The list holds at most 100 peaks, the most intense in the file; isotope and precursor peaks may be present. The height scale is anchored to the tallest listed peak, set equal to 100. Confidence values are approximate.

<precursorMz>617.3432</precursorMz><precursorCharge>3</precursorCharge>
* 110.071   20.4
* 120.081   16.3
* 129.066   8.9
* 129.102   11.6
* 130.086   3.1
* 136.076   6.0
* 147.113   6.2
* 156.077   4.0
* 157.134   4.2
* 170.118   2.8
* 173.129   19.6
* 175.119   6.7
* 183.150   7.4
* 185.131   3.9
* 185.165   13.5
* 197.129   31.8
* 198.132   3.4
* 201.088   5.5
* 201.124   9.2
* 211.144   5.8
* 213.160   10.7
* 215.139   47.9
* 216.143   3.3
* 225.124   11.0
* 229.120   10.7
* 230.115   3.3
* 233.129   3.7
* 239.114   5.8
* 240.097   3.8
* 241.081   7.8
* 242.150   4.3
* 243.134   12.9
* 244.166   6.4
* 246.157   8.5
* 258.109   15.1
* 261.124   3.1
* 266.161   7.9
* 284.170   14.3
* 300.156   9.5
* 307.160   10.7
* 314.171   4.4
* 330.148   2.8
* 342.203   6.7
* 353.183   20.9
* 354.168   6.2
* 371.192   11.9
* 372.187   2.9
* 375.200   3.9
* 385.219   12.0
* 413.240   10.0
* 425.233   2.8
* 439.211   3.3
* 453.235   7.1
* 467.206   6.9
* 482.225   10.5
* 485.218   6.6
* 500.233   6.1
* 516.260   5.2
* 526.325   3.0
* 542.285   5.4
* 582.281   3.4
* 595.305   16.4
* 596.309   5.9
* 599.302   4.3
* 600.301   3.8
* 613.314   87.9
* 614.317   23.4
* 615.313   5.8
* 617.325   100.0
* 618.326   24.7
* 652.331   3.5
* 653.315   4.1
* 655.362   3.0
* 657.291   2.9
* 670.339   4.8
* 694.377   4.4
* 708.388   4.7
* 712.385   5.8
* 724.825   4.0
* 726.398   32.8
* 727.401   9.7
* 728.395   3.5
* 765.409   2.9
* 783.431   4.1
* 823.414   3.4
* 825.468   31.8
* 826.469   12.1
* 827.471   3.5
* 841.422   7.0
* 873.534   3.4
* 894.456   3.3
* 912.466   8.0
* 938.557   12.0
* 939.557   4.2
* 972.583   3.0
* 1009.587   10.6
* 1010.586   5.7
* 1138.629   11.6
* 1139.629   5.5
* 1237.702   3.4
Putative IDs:
#1 EIQELVEAIVLPMTHK: 0.99
Monoisotopic mass: 1849.0019 Da
Explained intensity: 66%
Bond coverage: 14 of 15
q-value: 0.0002
Neutral mass: 1849.008 Da
Order taken from the database: E1-I2
What each peak is: Imm-H at 110.07, y1-H2O at 129.10, y1-NH3 at 130.09, y1 at 147.11, internal-LP-CO at 183.15, internal-LV-CO at 185.17, internal-EA at 201.09, internal-VE-CO at 201.12, internal-LP at 211.14, internal-LV at 213.16, a2 at 215.14, a2+i at 216.14, b2-H2O at 225.12, internal-VE at 229.12, internal-QE-CO at 230.12, internal-TH at 239.11, internal-QE-H2O at 240.10, internal-IQ at 242.15, b2 at 243.13, internal-QE at 258.11, y2-H2O at 266.16, y2 at 284.17, internal-VEA at 300.16, y5(2+) at 307.16, internal-EAI at 314.17, internal-PMT at 330.15, internal-ELV at 342.20, b3-H2O at 353.18, b3-NH3 at 354.17, b3 at 371.19, y3 at 385.22, y7(2+) at 413.24, internal-PMTH at 467.21, b4-H2O at 482.23, b4 at 500.23, y4 at 516.26, b5-H2O at 595.31, b5-H2O+i at 596.31, b5 at 613.31, b5+i at 614.32, b6-H2O at 694.38, y6-H2O at 708.39, b6 at 712.39, y6 at 726.40, y6+i at 727.40, b7-H2O at 823.41, y7 at 825.47, y7+i at 826.47, y7+2i at 827.47, b7 at 841.42, b8-H2O at 894.46, b8 at 912.47, y8 at 938.56, y8+i at 939.56, y9 at 1009.59, y9+i at 1010.59, y10 at 1138.63, y10+i at 1139.63, b11 at 1237.70

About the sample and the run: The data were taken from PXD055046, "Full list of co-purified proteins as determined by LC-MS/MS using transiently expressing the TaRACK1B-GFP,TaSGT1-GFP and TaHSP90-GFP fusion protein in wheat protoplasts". Sample from Triticum aestivum. Recorded for this sample: material: protoplasts; genotype: transient expression of TaSGT1-GFP; treatment: bait TaSGT1-GFP; time: 16 h after transfection; extract: immunoprecipitation eluate. The enzyme used for digestion was trypsin. Fragmentation method: HCD.